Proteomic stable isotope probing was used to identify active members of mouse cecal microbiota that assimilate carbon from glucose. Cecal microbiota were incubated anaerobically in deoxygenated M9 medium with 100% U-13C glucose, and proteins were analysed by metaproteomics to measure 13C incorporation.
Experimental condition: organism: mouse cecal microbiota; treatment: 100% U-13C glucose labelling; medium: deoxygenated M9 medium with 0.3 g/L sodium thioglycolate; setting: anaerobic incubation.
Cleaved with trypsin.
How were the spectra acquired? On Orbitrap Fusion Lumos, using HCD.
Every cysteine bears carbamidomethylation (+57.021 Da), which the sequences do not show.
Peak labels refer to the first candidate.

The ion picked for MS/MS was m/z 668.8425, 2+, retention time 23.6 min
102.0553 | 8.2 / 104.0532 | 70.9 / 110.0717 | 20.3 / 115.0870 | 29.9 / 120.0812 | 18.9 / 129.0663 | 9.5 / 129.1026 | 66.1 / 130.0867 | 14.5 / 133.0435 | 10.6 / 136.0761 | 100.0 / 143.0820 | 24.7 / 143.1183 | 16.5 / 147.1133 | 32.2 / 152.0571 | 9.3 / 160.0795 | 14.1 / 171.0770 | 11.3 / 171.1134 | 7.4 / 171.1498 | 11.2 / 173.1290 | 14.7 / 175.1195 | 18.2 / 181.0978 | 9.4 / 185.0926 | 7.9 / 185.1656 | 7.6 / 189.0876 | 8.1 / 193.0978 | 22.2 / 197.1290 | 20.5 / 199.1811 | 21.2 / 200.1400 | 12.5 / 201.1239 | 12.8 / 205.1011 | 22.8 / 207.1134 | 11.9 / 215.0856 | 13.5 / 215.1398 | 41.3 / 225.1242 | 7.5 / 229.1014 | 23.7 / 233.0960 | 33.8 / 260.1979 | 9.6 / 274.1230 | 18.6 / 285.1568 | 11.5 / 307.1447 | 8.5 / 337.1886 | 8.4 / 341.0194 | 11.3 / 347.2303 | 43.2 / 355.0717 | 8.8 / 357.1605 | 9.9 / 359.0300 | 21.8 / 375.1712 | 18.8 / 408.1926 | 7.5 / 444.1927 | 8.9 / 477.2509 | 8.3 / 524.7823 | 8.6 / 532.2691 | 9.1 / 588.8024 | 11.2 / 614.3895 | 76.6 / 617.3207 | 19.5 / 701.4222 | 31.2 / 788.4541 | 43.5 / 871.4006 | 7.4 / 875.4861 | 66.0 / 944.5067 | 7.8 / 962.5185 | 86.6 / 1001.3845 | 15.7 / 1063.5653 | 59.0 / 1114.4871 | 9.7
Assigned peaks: 104.0532 -> imm M, 115.0870 -> a2, 129.1026 -> y1-H2O, 130.0867 -> y1-NH3, 143.0820 -> b2, 143.1183 -> internal-GI-CO, 147.1133 -> y1, 171.0770 -> internal-TS-H2O, 171.1134 -> internal-GI, 173.1290 -> internal-IS-CO, 185.0926 -> internal-SP, 189.0876 -> internal-TS, 201.1239 -> internal-IS, 205.1011 -> internal-MT-CO, 215.0856 -> internal-MT-H2O, 233.0960 -> internal-MT, 260.1979 -> y2, 274.1230 -> b3, 347.2303 -> y3, 357.1605 -> b4-H2O, 375.1712 -> b4, 444.1927 -> b5-H2O, 588.8024 -> y12-H2O^2, 614.3895 -> y6, 701.4222 -> y7, 788.4541 -> y8, 875.4861 -> y9, 944.5067 -> y10-H2O, 962.5185 -> y10, 1063.5653 -> y11
Rank 1: AAMTSSSSPGISLK, high
Formula: C55H97N15O21S; Monoisotopic mass: 1335.6704 Da; Error: +0.0 ppm; Intensity explained: 61%